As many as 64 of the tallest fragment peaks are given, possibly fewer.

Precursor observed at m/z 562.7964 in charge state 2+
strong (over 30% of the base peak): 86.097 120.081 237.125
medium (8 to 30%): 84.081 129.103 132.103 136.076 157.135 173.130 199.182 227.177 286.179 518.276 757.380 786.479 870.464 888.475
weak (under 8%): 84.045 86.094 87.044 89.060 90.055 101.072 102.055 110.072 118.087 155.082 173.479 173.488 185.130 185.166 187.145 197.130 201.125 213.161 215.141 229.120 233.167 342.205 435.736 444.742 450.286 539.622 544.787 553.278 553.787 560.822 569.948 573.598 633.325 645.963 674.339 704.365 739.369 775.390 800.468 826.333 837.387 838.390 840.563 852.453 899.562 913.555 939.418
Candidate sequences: {"ILDSTGSTLFA": "99%"}
Elemental formula: C50H81N11O18
Share of listed intensity explained: 52%
Bond coverage: 6 of 10
Residues the ladder does not order: S4-S7
Annotated peaks: immonium L/I (86.097), y1 (90.055), immonium F (120.081), internal TL-CO (187.145), internal TL-H2O (197.130), a2 (199.182), internal LD-CO (201.125), internal TL (215.141), b2 (227.177), internal LD (229.120), y2 (237.125), b3 (342.205), b7 (674.339), b8-H2O (757.380), b8 (775.390), b9-H2O (870.464), b9 (888.475)

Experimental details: The sample analysed here came from Homo sapiens. Recorded for this sample: run type: fraction series; strain: SK-N-MC expressing HLA-A*02:01; material: cells; health: Ewing sarcoma; treatment: interferon gamma; dose: 100 IU/mL; time: 24 h; extract: HLA class I peptides (bb7.2 immunoprecipitation); fraction: 3. Measurement was carried out with no protease digestion. The mass spectrometer used was Orbitrap Fusion, with HCD as the fragmentation method.